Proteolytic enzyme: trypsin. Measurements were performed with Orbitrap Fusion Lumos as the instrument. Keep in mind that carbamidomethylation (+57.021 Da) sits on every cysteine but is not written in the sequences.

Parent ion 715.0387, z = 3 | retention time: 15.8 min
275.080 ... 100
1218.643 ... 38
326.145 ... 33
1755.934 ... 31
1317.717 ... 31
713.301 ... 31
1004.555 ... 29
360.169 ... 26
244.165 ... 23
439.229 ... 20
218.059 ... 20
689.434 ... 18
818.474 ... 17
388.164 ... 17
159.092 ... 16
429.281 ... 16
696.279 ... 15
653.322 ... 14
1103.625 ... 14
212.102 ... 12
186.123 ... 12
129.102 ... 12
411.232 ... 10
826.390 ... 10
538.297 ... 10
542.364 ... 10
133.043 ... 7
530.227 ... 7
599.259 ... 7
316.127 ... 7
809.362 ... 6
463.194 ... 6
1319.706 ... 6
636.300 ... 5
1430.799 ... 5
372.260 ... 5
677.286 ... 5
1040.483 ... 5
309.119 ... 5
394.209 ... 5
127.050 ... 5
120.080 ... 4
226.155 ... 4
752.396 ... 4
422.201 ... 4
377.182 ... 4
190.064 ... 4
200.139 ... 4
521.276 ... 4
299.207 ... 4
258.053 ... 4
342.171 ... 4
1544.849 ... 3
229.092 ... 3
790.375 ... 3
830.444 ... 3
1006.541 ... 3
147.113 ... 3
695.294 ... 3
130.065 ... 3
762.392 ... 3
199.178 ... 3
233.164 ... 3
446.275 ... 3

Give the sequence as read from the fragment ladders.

Neutral precursor mass: 2142.094 Da, from m/z 715.0387 at charge 3+.

From the C-terminus, the y series, with water plus one proton (19.018) as its origin:
y1 147.113: +128.095 = K
y2 244.165: +97.052 = P
y3 372.260: +128.095 = K
y4 429.281: +57.021 = G
y5 542.364: +113.083 = L/I
y6 689.434: +147.070 = F
y7 818.474: +129.040 = E
y8 1004.555: +186.081 = W
y9 1103.625: +99.070 = V
y10 1218.643: +115.018 = D
y11 1317.717: +99.074 = V
y12 1430.799: +113.082 = L/I
y13 1544.849: +114.050 = N
y15 1755.934: +211.085 = a gap that may be N + P (this step gives no order)
End of the y ladder to MH+: 387.17 = a stretch of undetermined residues

b ions read from the N-terminal end; the starting point is a proton (1.007):
b2 218.059: +217.052 = a gap that may be C(+57.02) + G (this step gives no order)
b3 275.080: +57.021 = G
b4 388.164: +113.084 = L/I
b6 599.259: +211.095 = a gap that may be N + P (this step gives no order)
b7 713.301: +114.042 = N
b8 826.390: +113.089 = L/I
b10 1040.483: +214.093 = a gap that may be D + V (this step gives no order)

From these steps alone: [gap 217.052]GL[gap 211.095]NLVDVWEFLGKPK. Leu and Ile weigh the same, so both are written L.

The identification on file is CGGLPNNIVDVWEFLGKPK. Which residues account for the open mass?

- C[Carbamidomethyl]G: calculated 217.052, observed 217.052
- PN: calculated 211.096, observed 211.095
The peptide's calculated mass is 2142.093 Da.

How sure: 0.99
Peaks accounted for:
120.080  Imm-F
129.102  y1-H2O
133.043  a1
147.113  y1
159.092  Imm-W
186.123  internal GK
190.064  a2
212.102  internal PN
218.059  b2
226.155  y2-H2O
229.092  internal NN
244.165  y2
275.080  b3
299.207  internal LGK
316.127  internal WE
326.145  internal PNN
360.169  a4
372.260  y3
388.164  b4
429.281  y4
439.229  internal LPNN
446.275  internal FLGK
463.194  internal WEF
530.227  internal DVWE
538.297  internal PNNIV
542.364  y5
599.259  b6
653.322  internal PNNIVD
689.434  y6
695.294  b7-H2O
696.279  b7-NH3
713.301  b7
809.362  b8-NH3
818.474  y7
826.390  b8
1004.555  y8
1040.483  b10
1103.625  y9
1218.643  y10
1317.717  y11
1430.799  y12
1544.849  y13
1755.934  y15